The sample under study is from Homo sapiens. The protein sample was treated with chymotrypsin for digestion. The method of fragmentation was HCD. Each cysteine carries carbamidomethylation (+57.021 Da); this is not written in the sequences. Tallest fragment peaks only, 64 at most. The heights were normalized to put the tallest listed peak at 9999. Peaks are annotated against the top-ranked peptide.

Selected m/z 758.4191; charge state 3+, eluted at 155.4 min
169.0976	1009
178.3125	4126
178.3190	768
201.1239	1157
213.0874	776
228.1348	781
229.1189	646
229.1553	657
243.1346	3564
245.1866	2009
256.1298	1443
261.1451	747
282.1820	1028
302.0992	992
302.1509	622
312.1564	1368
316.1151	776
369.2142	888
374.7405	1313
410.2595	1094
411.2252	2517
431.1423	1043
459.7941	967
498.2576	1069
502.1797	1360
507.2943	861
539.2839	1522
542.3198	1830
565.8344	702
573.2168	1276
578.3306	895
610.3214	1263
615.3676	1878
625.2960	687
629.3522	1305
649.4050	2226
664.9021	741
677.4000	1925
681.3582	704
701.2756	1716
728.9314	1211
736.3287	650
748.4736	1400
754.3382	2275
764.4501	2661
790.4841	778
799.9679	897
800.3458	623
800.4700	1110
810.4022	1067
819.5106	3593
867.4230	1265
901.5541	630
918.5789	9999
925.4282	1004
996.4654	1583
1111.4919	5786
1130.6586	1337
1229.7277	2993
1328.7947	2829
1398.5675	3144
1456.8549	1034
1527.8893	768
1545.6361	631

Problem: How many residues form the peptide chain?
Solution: Residues: 22.

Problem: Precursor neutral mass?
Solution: The neutral mass is 2272.235 Da, from (m/z − 1.00728) × 3.

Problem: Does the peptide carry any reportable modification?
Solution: No, there is none to report.

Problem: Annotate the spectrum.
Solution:
ion	m/z
y2	245.1866
internal DAD	302.0992
internal VPD	312.1564
internal AED	316.1151
b7++	374.7405
b8++	410.2595
internal VPDV	411.2252
internal EDAD	431.1423
b9++	459.7941
internal PPNVV	507.2943
internal PDVVQ	539.2839
b11++	565.8344
internal PPNVVA	578.3306
internal PDVVQA	610.3214
b12++	615.3676
b6	649.4050
b13++	664.9021
b14++	728.9314
b7	748.4736
b15++	764.4501
b16++	799.9679
b16++ M+1	800.4700
b8	819.5106
b9-NH3	901.5541
b9	918.5789
b11	1130.6586
b12	1229.7277
b13	1328.7947
b14	1456.8549
b15	1527.8893

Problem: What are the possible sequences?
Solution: KLPPNVVAVPDVVQAAEDADIL
Confidence: very strong

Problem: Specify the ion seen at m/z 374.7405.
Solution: m/z 374.7405 is due to b7++, that is, the first 7 residues (KLPPNVV), charge 2+.

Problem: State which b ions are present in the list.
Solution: b6, b7, b8, b9, b11, b12, b13, b14, b15 and b16.

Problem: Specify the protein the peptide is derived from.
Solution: Glycerol-3-phosphate dehydrogenase [NAD(+)], cytoplasmic (GPD1, P21695), residues 68 to 89.

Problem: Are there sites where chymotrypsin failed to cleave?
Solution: There are none.